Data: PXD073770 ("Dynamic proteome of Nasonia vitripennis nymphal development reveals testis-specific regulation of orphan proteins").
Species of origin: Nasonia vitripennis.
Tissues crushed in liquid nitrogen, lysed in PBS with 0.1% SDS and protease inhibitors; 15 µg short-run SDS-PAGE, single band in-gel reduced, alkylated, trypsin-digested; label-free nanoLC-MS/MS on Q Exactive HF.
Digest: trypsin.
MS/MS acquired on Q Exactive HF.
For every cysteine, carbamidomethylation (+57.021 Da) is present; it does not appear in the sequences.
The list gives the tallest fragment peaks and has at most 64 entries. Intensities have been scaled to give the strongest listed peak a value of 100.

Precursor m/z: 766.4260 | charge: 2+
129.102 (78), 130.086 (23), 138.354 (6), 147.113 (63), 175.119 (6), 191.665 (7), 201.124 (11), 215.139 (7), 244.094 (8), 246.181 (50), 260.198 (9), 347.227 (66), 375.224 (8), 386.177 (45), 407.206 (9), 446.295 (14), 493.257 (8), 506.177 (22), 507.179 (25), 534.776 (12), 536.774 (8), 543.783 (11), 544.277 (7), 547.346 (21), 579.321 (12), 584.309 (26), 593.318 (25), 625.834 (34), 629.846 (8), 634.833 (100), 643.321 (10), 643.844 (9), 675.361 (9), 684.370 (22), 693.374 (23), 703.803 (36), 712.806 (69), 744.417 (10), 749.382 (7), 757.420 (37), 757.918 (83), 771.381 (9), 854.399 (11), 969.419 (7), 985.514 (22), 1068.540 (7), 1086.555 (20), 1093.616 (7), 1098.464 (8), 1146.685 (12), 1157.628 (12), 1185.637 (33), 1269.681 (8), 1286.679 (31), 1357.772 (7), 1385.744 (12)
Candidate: RNDKEQTLTVTVK (very strong, 99%)
PTMs: none | Formula: C64H114N20O23 | Calculated mass: 1530.8366 Da | Precursor error: +0.6 ppm | Protein match: Apolipophorins (100120378, A0A7M7G5E8) | Position in protein: 1060-1072 | Taxon: Nasonia vitripennis | Measured neutral mass: 1530.837 Da | Residues whose order the peaks leave open: R1-D3, K4-E5, T7-L8
Peaks accounted for: y1-H2O+ at 129.10 | y1-NH3+ at 130.09 | y1+ at 147.11 | int. TV at 201.12 | int. TL at 215.14 | y2+ at 246.18 | y3+ at 347.23 | b3+ at 386.18 | y4+ at 446.30 | b8++ at 493.26 | b9-H2O++ at 534.78 | b9++ at 543.78 | y5+ at 547.35 | b10-H2O++ at 584.31 | b10++ at 593.32 | b11-H2O++ at 634.83 | b5+ at 643.32 | b11++ at 643.84 | b12-H2O++ at 684.37 | b12++ at 693.37 | parent-H2O++ at 757.42 | parent-NH3++ at 757.92 | b6+ at 771.38 | b7-H2O+ at 854.40 | b8+ at 985.51 | b9-H2O+ at 1068.54 | b9+ at 1086.56 | y10+ at 1146.69 | a10+ at 1157.63 | b10+ at 1185.64 | b11+ at 1286.68 | b12+ at 1385.74